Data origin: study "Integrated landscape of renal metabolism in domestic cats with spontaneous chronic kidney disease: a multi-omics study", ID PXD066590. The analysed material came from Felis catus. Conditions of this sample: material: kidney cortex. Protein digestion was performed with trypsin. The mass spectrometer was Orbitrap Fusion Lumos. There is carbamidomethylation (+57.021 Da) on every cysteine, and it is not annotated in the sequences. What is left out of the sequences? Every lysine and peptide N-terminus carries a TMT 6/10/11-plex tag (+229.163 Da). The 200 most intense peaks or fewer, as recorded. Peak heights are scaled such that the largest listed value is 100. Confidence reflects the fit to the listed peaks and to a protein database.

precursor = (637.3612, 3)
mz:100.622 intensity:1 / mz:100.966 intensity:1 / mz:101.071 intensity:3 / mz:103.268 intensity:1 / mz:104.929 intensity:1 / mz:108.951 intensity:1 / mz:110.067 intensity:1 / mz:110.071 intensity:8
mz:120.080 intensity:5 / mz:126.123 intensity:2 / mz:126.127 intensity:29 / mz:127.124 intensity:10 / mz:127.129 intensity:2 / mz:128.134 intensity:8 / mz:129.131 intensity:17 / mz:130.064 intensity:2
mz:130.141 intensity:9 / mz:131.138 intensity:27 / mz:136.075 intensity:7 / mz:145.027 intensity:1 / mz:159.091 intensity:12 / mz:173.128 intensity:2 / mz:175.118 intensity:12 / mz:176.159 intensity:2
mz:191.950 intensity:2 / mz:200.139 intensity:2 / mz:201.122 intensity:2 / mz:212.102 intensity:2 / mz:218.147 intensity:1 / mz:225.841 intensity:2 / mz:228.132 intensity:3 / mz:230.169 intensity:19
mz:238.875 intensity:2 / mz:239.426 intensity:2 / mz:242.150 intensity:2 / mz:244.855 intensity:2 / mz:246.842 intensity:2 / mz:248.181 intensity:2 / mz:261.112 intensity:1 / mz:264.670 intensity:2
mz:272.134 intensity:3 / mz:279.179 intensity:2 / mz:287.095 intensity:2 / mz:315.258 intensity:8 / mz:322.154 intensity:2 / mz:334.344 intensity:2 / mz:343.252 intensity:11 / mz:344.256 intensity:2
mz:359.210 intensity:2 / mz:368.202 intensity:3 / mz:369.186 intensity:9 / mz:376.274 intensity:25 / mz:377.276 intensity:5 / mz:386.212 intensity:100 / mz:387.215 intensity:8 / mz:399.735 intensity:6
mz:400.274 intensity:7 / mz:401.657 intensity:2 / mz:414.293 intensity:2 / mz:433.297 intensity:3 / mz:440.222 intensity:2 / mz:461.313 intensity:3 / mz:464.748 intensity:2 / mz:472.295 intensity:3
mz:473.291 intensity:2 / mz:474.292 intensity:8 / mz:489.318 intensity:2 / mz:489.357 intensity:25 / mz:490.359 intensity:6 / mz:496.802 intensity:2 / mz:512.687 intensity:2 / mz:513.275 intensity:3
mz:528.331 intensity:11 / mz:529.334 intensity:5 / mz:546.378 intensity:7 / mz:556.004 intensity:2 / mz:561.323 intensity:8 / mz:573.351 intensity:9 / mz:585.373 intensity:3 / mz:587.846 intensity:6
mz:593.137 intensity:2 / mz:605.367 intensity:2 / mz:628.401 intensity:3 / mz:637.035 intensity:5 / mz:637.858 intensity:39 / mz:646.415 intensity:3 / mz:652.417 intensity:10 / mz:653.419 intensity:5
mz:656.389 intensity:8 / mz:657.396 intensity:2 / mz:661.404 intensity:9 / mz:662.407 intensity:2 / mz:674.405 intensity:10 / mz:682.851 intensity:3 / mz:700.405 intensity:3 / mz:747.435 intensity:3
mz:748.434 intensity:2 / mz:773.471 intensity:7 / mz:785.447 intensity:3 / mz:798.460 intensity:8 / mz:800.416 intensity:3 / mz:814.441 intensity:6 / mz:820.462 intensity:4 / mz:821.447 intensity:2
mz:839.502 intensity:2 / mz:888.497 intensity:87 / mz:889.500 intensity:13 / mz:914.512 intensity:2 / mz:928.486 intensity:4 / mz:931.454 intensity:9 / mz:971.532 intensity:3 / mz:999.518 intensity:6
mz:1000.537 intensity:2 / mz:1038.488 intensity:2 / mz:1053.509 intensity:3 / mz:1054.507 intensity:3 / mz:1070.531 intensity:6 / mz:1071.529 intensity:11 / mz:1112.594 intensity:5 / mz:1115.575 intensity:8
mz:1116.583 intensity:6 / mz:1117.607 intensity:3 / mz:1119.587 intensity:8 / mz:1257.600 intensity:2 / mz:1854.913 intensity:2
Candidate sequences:
  ELLDNNAIHDLGK (confidence 0.99)
Calculated mass: 1909.0675 Da | Explained intensity: 27% | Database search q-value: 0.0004 | Source protein: Protein HTATIP2 (HTATIP2, A0ABI7Z7N9) | Residues: 273-285 | Residues whose order the peaks leave open: none
Annotation: 126.127 reporter ion, 131.138 reporter ion, 376.274 y1+, 230.169 whole tag, 129.131 reporter ion, 127.124 reporter ion, 130.141 reporter ion, 661.404 y4+, 110.071 immonium H, 798.460 y5+, 128.134 reporter ion, 546.378 y3+, 999.518 b7+, 399.735 y5++, 814.441 b5+, 1112.594 b8+, 377.276 y1+ isotope, 928.486 b6+, 700.405 b4+, 682.851 b10++, 472.295 b2+, 433.297 y2+, 585.373 b3+, 971.532 a7+, 359.210 b1+, 662.407 y4+ isotope, 126.123 reporter ion, 127.129 reporter ion